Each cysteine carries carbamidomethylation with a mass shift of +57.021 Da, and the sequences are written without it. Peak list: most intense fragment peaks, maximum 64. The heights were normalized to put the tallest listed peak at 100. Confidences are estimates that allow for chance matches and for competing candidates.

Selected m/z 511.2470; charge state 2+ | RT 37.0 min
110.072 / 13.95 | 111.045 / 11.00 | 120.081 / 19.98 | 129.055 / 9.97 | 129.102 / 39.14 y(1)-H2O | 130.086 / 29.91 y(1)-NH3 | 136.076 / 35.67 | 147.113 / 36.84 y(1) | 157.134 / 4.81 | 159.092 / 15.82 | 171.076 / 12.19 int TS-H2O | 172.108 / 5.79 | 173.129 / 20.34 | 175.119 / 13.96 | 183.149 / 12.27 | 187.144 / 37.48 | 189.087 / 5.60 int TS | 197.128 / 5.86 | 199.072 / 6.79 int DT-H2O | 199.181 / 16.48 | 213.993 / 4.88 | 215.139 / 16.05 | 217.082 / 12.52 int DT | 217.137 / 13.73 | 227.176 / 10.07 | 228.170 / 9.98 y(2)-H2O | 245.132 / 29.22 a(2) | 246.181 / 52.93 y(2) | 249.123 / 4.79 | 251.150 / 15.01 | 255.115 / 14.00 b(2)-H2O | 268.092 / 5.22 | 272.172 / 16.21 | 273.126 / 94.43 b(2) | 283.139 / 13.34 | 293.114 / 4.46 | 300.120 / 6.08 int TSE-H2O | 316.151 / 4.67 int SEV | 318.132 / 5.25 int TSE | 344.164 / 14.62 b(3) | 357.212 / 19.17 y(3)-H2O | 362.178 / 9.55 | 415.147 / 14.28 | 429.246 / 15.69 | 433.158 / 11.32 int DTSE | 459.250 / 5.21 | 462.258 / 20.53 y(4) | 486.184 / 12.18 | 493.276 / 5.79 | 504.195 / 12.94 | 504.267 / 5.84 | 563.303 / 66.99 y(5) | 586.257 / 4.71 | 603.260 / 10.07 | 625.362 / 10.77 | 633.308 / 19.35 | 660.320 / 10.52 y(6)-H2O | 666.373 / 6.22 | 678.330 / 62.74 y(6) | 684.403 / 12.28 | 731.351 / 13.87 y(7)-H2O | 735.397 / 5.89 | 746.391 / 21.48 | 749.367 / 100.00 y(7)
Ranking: {"[Acetyl]-MVADTSEVK": 0.99}
Precursor mass error: -0.3 ppm; Explained intensity: 58%; Bonds covered: 6 of 8; Observed mass: 1020.479 Da; Stretches of unproven order: M1-V2, S6-E7

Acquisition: The sample was taken from Homo sapiens. The peptides result from digestion with trypsin. The technique used to fragment the peptides was HCD.